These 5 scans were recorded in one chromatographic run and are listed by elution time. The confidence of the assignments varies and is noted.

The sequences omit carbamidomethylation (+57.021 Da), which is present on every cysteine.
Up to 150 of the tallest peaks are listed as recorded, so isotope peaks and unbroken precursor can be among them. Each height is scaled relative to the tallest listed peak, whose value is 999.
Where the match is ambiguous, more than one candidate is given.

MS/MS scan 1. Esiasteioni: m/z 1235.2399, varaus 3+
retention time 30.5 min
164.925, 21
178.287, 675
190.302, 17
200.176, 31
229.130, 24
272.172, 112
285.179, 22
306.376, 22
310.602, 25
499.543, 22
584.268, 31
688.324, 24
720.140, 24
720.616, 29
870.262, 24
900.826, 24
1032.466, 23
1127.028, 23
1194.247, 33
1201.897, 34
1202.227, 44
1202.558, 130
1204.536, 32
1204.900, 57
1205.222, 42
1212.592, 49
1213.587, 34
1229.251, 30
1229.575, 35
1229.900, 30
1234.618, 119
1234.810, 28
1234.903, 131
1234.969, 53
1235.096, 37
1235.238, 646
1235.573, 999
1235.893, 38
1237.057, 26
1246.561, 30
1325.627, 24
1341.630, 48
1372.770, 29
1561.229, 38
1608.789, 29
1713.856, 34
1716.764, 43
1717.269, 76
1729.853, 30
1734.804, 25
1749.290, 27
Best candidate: TPEGQAPEEIIM[Oxidation]DQHEEIEAVEPE[Methyl]ASAEQVDPR
How sure: long shot, 15%
Close rivals: TPEGQAPEEIIM[Oxidation]DQHEEIEAVEPEASAE[Methyl]QVDPR [long shot, 15%]; TPEGQAPEEIIM[Oxidation]DQHEEIEAVEPEASAEQVD[Methyl]PR [long shot, 5%]; something else [likely, 65%]
These differ only in where the modification sits.
Marked peaks, assuming the first:
272.17,y2
584.27,b6
1032.47,b18++
1212.59,y11
1213.59,y11 M+1
1235.24,p+++
1235.57,p+++ M+1
1246.56,b22++
1341.63,y12
1716.76,b31++
1717.27,b31++ M+1

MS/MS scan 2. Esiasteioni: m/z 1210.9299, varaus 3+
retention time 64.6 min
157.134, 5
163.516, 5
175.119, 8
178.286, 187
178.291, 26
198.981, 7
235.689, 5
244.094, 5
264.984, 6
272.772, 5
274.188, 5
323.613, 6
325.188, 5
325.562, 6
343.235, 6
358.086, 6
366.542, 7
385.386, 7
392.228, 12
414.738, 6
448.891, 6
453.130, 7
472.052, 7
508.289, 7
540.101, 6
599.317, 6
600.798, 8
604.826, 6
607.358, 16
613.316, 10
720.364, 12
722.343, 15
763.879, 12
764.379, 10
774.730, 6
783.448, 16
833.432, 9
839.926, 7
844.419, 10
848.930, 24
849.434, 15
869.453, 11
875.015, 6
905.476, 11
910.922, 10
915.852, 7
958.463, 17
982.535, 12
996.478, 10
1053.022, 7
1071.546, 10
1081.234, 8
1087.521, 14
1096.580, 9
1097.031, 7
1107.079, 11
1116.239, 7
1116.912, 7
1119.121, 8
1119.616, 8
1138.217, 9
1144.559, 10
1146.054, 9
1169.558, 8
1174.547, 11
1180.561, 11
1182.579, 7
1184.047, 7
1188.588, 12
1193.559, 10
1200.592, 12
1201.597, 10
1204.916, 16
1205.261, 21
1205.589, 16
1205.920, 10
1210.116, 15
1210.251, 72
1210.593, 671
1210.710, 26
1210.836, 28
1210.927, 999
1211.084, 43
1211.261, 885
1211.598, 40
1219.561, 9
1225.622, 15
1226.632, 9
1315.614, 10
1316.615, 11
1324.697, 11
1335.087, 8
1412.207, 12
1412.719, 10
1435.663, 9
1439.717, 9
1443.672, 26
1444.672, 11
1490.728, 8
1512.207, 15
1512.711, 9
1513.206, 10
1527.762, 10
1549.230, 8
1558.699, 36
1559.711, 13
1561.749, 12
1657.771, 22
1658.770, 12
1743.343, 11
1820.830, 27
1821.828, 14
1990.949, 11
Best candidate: SLGIHVFDLNEVDSLGIYVDGADEINGHMQMIK as its M+1 isotope
How sure: near certain, 99%
Explained intensity: 80%
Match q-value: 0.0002
Marked peaks:
244.09,internal-NE
508.29,b5
600.80,y10++
607.36,b6
613.32,b11++
720.36,b13++
722.34,y13++
763.88,b14++
764.38,b14++ M+1
839.93,b16-H2O++
844.42,y7
848.93,b16++
849.43,b16++ M+1
869.45,b8
905.48,b17++
910.92,y16++
958.46,y8
982.54,b9
1071.55,y9
1087.52,y20-NH3++
1096.58,b10
1182.58,y10-H2O
1200.59,y10
1201.60,y10 M+1
1204.92,p-NH3+++
1205.26,p-NH3+++ M+1
1205.59,p-NH3+++ M+2
1205.92,p-NH3+++ M+3
1210.59,p+++
1210.93,p+++ M+1
1211.26,p+++ M+2
1211.60,p+++ M+3
1225.62,b11
1226.63,b11 M+1
1315.61,y11
1316.62,y11 M+1
1324.70,b12
1439.72,b13
1443.67,y13
1444.67,y13 M+1
1490.73,b28++
1512.21,y27++
1512.71,y27++ M+1
1513.21,y27++ M+2
1558.70,y14
1559.71,y14 M+1
1561.75,y28++
1657.77,y15
1658.77,y15 M+1
1820.83,y16
1821.83,y16 M+1
1990.95,y18

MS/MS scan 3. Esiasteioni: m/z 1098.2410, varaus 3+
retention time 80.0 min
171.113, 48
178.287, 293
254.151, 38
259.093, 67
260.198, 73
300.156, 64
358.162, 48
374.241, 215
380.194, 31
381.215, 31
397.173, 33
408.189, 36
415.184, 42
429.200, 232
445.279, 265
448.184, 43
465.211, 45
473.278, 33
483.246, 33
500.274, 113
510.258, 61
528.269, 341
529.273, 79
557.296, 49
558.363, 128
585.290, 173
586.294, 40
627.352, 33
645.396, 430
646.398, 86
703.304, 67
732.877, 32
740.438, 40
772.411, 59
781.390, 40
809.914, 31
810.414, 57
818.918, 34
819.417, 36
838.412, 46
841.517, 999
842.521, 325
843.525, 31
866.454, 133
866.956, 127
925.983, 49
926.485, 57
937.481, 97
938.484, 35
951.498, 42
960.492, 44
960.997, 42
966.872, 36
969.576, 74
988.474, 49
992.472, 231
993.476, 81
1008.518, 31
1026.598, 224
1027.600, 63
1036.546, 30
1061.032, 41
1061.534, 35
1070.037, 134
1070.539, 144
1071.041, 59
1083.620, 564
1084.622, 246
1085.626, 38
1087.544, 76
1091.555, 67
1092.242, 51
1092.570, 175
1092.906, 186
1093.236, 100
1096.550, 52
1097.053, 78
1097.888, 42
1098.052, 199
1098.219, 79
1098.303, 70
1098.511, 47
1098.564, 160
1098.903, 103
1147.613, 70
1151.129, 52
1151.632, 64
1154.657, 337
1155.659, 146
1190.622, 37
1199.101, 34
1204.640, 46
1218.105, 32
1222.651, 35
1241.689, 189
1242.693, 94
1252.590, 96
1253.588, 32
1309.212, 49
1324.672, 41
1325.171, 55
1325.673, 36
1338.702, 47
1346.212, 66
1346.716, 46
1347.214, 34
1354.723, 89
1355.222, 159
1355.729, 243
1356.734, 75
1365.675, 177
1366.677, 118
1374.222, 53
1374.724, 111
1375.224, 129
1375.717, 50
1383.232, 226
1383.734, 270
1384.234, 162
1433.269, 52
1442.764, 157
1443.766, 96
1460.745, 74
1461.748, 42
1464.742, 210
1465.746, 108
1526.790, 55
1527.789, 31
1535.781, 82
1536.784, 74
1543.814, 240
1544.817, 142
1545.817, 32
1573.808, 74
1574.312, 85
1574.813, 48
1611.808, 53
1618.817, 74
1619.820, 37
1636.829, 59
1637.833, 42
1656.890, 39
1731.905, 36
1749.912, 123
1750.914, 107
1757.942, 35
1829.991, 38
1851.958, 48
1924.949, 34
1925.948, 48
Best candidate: GIEEVGPN[Ammonia-loss]NVPYIVATITSNSAGGQPVSLANLK
How sure: long shot, 35%
Close rivals: GIEEVGPNN[Ammonia-loss]VPYIVATITSNSAGGQPVSLANLK [long shot, 35%]; something else [long shot, 30%]
These differ only in where the modification sits.
Marked peaks, assuming the first:
171.11,b2
254.15,internal-VGP
259.09,internal-EE
260.20,y2
300.16,b3
358.16,internal-EEV
374.24,y3
408.19,internal-PN[Ammonia-loss]NV
415.18,internal-EEVG
429.20,b4
445.28,y4
473.28,internal-VPYI
500.27,a5
510.26,b5-H2O
528.27,b5
529.27,b5 M+1
557.30,a6
558.36,y5
585.29,b6
586.29,b6 M+1
645.40,y6
646.40,y6 M+1
772.41,y16++
841.52,y8
842.52,y8 M+1
843.53,y8 M+2
969.58,y9
992.47,b10
993.48,b10 M+1
1026.60,y10
1027.60,y10 M+1
1083.62,y11
1084.62,y11 M+1
1085.63,y11 M+2
1092.24,p-H2O+++
1092.57,p-NH3+++
1092.91,p-NH3+++ M+1
1093.24,p-NH3+++ M+2
1151.13,y23++
1151.63,y23++ M+1
1154.66,y12
1155.66,y12 M+1
1241.69,y13
1242.69,y13 M+1
1252.59,b12
1253.59,b12 M+1
1338.70,y14-NH3
1346.21,y27-NH3++
1346.72,y27-NH3++ M+1
1347.21,y27-NH3++ M+2
1354.72,y27++
1355.22,y27++ M+1
1355.73,y27++ M+2
1365.68,b13
1366.68,b13 M+1
1374.22,y28-H2O++
1374.72,y28-NH3++
1375.22,y28-NH3++ M+1
1375.72,y28-NH3++ M+2
1383.23,y28++
1383.73,y28++ M+1
1384.23,y28++ M+2
1442.76,y15
1443.77,y15 M+1
1464.74,b14
1465.75,b14 M+1
1526.79,y16-NH3
1527.79,y16-NH3 M+1
1535.78,b15
1536.78,b15 M+1
1543.81,y16
1544.82,y16 M+1
1545.82,y16 M+2
1618.82,b16-H2O
1619.82,b16-H2O M+1
1636.83,b16
1637.83,b16 M+1
1656.89,y17
1731.91,b17-H2O
1749.91,b17
1750.91,b17 M+1
1757.94,y18

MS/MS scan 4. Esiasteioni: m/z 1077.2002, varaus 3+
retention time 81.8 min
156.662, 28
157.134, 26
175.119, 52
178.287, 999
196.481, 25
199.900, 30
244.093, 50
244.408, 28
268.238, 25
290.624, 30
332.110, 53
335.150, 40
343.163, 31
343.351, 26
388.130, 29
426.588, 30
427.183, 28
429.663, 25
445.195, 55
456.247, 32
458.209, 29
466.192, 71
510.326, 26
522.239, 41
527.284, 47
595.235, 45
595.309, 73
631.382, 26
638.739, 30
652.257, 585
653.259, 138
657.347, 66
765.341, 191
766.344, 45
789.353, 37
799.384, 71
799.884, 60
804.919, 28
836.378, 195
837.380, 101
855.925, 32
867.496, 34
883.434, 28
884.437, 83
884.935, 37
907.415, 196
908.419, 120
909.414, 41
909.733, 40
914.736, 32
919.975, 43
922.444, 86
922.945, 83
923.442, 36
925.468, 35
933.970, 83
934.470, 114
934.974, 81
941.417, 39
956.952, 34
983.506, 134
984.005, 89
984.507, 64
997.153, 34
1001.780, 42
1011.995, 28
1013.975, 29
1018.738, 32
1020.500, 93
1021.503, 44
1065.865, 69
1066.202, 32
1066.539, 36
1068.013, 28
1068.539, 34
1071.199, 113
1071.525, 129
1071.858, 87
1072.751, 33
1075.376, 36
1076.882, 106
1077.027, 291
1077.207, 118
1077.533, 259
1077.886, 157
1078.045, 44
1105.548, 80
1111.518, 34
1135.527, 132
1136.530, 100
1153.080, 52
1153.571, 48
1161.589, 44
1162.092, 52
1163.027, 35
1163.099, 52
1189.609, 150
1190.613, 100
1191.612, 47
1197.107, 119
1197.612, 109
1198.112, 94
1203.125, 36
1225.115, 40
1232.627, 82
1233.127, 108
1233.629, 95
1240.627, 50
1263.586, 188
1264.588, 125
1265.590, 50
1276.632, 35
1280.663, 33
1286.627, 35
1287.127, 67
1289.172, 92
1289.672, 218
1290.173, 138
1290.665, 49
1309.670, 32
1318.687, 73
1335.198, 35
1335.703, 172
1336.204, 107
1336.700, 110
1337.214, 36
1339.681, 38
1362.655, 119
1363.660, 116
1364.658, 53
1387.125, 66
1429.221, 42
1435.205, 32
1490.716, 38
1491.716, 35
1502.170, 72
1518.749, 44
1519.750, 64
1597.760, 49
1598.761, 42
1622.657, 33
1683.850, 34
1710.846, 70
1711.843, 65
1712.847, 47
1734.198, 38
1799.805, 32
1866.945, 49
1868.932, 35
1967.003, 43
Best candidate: DDTILVSIM[Oxidation]HVNNEIGVVQDIAAIGEMCR as its M+1 isotope
How sure: near certain, 98%
Explained intensity: 54%
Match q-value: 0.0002
Marked peaks:
175.12,y1
244.09,internal-NE
332.11,b3
335.15,y2
343.16,internal-VQD
427.18,b4-H2O
445.20,b4
456.25,internal-VQDI
466.19,y3
595.24,y4
652.26,y5
653.26,y5 M+1
657.35,b6
765.34,y6
766.34,y6 M+1
799.38,b14++
799.88,b14++ M+1
836.38,y7
837.38,y7 M+1
855.93,b15++
884.44,b16++
884.94,b16++ M+1
907.42,y8
908.42,y8 M+1
933.97,b17++
934.47,b17++ M+1
934.97,b17++ M+2
983.51,b18++
984.01,b18++ M+1
984.51,b18++ M+2
1020.50,y9
1021.50,y9 M+1
1071.20,p-NH3+++
1071.53,p-NH3+++ M+1
1071.86,p-NH3+++ M+2
1135.53,y10
1136.53,y10 M+1
1153.08,b21-NH3++
1161.59,b21++
1162.09,b21++ M+1
1197.11,b22++
1197.61,b22++ M+1
1198.11,b22++ M+2
1232.63,b23++
1233.13,b23++ M+1
1233.63,b23++ M+2
1240.63,b11
1263.59,y11
1264.59,y11 M+1
1265.59,y11 M+2
1280.66,b24-NH3++
1286.63,y23++
1287.13,y23++ M+1
1289.17,b24++
1289.67,b24++ M+1
1290.17,b24++ M+2
1290.67,b12-CH4SO
1362.66,y12
1363.66,y12 M+1
1364.66,y12 M+2
1518.75,y14
1519.75,y14 M+1
1597.76,b14
1598.76,b14 M+1
1710.85,b15
1711.84,b15 M+1
1712.85,b15 M+2
1866.95,b17

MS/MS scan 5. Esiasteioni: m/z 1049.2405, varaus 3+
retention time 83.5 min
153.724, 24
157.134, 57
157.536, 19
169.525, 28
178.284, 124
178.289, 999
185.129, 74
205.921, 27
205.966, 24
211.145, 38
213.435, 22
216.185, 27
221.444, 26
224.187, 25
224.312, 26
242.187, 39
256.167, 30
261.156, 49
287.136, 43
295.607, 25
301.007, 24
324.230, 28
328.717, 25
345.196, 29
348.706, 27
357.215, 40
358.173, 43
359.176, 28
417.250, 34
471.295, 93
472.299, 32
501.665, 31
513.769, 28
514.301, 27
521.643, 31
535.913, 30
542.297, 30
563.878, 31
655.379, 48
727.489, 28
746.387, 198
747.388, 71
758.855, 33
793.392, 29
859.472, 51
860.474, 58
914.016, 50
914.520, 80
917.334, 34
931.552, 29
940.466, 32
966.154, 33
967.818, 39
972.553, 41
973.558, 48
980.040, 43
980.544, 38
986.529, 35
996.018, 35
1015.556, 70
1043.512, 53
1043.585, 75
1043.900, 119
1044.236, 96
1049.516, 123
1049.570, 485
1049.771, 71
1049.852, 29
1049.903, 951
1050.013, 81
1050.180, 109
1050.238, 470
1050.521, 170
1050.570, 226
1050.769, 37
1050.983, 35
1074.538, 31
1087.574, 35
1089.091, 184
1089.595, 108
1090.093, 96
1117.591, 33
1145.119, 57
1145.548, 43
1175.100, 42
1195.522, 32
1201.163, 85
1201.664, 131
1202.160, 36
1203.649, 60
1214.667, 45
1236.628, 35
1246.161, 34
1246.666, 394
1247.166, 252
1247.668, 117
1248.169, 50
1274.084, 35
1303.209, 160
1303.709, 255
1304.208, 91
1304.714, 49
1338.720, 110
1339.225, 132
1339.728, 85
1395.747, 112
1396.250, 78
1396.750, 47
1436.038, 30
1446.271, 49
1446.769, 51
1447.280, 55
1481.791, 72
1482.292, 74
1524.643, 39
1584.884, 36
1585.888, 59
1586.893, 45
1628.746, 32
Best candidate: IAATNAISDIFAMGGKPIM[Oxidation]AIAILGW[Dioxidation]PINK
How sure: very likely, 85%
Close rivals: something else [long shot, 15%]
Precursor error: +8.9 ppm
Explained intensity: 14%
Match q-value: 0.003
Marked peaks:
157.13,a2
185.13,b2
256.17,b3
261.16,y2
357.22,b4
471.30,y4
472.30,y4 M+1
514.30,a6
542.30,b6
655.38,b7
746.39,y6
747.39,y6 M+1
859.47,y7
914.02,y17++
914.52,y17++ M+1
972.55,y8
973.56,y8 M+1
1043.59,y9
1087.57,b22++
1089.60,a11
1117.59,b11
1246.16,y23++
1584.88,y14
1585.89,y14 M+1
1586.89,y14 M+2

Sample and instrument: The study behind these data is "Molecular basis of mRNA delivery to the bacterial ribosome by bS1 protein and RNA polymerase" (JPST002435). Sample organism: Escherichia coli. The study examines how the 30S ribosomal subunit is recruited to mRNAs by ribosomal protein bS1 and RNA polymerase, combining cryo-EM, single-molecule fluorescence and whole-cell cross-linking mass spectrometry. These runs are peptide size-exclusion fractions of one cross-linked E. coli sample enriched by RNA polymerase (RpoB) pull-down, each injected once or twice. Whole-cell cross-linking of E. coli, RpoB pull-down, digestion, peptide size-exclusion chromatography fractionation; LC-MS/MS on Orbitrap Fusion Lumos. Sample details: fraction: peptide SEC fraction 6. The protein sample was treated with trypsin for digestion. Instrument: Orbitrap Fusion Lumos; fragmentation: HCD.